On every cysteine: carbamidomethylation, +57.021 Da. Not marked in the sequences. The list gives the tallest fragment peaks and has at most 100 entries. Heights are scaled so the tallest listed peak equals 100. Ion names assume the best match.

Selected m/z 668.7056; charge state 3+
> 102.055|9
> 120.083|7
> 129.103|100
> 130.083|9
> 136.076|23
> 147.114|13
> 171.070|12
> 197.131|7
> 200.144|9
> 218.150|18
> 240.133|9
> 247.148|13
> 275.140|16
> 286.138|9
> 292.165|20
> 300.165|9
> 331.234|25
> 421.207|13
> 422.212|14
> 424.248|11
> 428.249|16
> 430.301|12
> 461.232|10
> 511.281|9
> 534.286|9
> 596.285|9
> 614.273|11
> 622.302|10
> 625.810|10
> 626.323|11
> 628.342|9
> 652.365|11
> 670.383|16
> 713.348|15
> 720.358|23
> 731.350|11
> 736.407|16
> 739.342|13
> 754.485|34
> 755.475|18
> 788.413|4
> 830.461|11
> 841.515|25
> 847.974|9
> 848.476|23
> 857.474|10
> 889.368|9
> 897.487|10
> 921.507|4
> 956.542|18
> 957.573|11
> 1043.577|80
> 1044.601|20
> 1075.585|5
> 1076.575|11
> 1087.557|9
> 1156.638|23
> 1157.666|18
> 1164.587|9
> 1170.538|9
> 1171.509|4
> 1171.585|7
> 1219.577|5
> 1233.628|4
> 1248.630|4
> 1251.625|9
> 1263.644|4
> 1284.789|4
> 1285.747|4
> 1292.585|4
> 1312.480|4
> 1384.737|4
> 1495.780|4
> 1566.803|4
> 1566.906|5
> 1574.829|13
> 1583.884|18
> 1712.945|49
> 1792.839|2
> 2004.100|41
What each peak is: 147.11 [y1 +K], 218.15 [y2 +A], 331.23 [y3 +I], 430.30 [y4 +V], 754.49 [y7 +PNI], 841.52 [y8 +S], 956.54 [y9 +D], 1043.58 [y10 +S], 1156.64 [y11 +L], 1583.88 [y15], 1712.95 [y16 +E], 292.17 [b2 +YK], 421.21 [b3 +E], 534.29 [b4 +L], 720.36 [b6 +GE], 625.81 [b11(2+)], 731.35 [b13(2+) +PN], 1574.83 [b14 +I], 129.10 [y1-H2O], 847.97 [y16-H2O(2+)], 848.48 [y16-NH3(2+)], 275.14 [b2-NH3], 2004.10 [precursor], 428.25 [KELG internal], 102.06 [imm. E], 136.08 [imm. Y]
Putative peptide: YKELGEKLSDSPNIVIAK
Conf.: high, 99%
PTMs: none | Formula: C90H150N22O29 | Error: +0.5 ppm | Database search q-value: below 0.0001 | Observed mass: 2003.095 Da

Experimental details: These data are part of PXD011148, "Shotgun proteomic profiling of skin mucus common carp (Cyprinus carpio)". The biological material was derived from Cyprinus carpio. Conditions of this sample: material: skin mucus; treatment: non-exposed control; group: non-exposed control. Peptides were generated by digestion with trypsin. The data come from TripleTOF 5600.